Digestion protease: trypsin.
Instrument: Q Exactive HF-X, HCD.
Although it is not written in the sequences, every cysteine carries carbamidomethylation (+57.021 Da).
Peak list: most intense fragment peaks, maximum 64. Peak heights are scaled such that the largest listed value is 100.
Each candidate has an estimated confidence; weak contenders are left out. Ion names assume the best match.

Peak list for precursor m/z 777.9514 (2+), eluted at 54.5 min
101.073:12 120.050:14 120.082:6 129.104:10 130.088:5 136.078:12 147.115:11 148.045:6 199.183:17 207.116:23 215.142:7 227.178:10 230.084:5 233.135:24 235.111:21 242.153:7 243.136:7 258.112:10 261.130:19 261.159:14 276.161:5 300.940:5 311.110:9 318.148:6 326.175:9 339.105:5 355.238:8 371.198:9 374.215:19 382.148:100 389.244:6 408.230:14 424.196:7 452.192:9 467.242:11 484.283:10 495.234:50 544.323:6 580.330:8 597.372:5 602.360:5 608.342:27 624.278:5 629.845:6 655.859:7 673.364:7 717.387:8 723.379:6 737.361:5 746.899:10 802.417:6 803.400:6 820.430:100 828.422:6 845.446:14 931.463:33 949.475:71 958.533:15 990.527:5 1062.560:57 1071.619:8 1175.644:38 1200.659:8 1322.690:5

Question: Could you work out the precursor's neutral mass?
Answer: Take the m/z, subtract 1.00728, multiply what remains by 2, and you get 1553.888 Da.

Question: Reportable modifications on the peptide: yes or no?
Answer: Nope.

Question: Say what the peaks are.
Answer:
* 147.12 = y1 +K
* 276.16 = y2 +E
* 389.24 = y3 +I
* 602.36 = y5 +NV
* 717.39 = y6 +D
* 845.45 = y7 +Q
* 958.53 = y8 +I
* 1071.62 = y9 +L
* 1200.66 = y10 +E
* 227.18 = b2 +LL
* 355.24 = b3 +Q
* 484.28 = b4 +E
* 597.37 = b5 +L
* 129.10 = y1-18
* 130.09 = y1-17
* 828.42 = y7-17
* 655.86 = y11-18(2+)
* 199.18 = a2
* 101.07 = imm. Q

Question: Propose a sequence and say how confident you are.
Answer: LLQELIQDNVIEK - 0.99
Probably mixed in: AYM(ox)LIEPDLSFNK, 2+, precursor 778.90. Ions: b2 235.11, y2 261.16, b3 382.15, y3 408.23, b4 495.23, y6 723.38, b6 737.36, y7 820.43, y8 949.48, y9 1062.56, y10 1175.64, y11 1322.69